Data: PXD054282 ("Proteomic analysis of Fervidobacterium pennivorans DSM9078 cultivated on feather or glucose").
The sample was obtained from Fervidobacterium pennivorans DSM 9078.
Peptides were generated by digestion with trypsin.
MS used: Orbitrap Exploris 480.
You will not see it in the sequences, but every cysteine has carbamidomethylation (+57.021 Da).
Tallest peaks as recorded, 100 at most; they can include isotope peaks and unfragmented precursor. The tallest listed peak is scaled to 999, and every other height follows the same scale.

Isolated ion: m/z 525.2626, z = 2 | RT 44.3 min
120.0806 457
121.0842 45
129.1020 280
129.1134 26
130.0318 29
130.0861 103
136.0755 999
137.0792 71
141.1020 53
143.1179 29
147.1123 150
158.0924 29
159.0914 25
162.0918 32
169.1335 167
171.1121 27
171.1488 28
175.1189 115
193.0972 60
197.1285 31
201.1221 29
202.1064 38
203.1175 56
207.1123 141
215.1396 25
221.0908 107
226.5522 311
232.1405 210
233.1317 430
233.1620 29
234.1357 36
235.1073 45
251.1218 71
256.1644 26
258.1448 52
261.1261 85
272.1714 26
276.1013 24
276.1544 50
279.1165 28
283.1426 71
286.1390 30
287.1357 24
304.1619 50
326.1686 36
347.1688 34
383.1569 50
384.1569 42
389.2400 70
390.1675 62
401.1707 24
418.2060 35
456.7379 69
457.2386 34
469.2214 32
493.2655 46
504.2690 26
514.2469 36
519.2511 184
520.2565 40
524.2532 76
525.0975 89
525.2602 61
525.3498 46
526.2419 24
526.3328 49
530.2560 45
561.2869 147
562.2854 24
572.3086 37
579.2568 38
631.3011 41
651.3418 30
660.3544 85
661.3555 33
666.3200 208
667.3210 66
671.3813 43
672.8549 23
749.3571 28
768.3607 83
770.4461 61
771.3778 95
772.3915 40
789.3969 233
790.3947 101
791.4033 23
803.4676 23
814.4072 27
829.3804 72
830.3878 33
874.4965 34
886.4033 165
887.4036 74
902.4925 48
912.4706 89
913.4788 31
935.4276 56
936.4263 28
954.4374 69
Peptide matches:
  M(ox)IEVGDLEK, 99%
PTMs: oxidation on M1 | Chemical formula: C44H76N10O17S | Calculated mass: 1048.5111 Da | Precursor error: -0.4 ppm | Share of listed intensity explained: 27% | Bond coverage: 7 of 8 | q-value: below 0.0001 | Protein: Elongation factor P (efp, H9UAD0) | Position in protein: 1-9 | Species: Fervidobacterium pennivorans | Precursor neutral mass: 1048.511 Da | Residues the ladder does not order: M1-I2
Annotated peaks: 129.10 (y1-H2O) | 130.09 (y1-NH3) | 147.11 (y1) | 197.13 (b2-CH4SO) | 233.13 (a2) | 234.14 (a2 isotope) | 258.14 (y2-H2O) | 261.13 (b2) | 276.15 (y2) | 286.14 (int EVG) | 326.17 (b3-CH4SO) | 389.24 (y3) | 390.17 (b3) | 493.27 (prec-CH4SO++) | 504.27 (y4) | 525.26 (prec++) | 561.29 (y5) | 562.29 (y5 isotope) | 660.35 (y6) | 661.36 (y6 isotope) | 789.40 (y7) | 790.39 (y7 isotope) | 791.40 (y7 2nd isotope)